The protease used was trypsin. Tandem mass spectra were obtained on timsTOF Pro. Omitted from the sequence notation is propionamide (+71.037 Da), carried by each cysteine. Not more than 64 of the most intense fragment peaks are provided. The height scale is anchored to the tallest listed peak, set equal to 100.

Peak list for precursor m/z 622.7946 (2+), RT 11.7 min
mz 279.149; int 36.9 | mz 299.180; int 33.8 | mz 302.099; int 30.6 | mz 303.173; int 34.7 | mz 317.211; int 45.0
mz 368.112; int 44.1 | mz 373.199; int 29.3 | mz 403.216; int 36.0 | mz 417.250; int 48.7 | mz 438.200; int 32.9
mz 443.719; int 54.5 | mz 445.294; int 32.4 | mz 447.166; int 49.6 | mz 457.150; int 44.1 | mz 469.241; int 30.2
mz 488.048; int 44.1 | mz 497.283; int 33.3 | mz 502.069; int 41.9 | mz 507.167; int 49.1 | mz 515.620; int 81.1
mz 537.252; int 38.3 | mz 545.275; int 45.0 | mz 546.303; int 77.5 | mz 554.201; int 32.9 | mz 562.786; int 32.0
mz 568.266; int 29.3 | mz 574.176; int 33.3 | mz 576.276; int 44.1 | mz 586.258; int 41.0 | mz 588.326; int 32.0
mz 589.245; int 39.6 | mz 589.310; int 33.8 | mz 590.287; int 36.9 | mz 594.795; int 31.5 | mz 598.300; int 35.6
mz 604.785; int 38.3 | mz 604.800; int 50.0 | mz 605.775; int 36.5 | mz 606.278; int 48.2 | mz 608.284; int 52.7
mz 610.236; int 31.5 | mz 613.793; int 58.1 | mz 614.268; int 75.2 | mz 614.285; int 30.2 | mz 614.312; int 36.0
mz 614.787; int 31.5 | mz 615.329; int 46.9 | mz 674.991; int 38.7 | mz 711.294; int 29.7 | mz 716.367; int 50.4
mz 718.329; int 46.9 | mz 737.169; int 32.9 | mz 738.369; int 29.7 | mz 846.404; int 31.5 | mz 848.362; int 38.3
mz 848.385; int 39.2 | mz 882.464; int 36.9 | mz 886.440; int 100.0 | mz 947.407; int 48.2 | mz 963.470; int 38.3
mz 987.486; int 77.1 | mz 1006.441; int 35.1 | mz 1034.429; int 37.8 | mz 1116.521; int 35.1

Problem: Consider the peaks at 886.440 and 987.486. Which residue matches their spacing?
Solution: A residue mass of 101.048, that of threonine (T), matches the observed gap of 101.046.

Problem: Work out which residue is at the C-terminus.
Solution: That is arginine (R).

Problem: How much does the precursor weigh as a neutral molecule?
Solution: 1243.575 Da, which is the difference m/z − 1.00728 multiplied by 2.

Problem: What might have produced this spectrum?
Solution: QETPDQVGSQR (0.98)

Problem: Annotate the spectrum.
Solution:
y2: 303.173
b4-H2O: 438.200
y8++: 443.719
y5: 546.303
b5-NH3: 554.201
parent-H2O++: 613.793
parent-NH3++: 614.285
parent-NH3++ M+1: 614.787
y8: 886.440
y9: 987.486
y10: 1116.521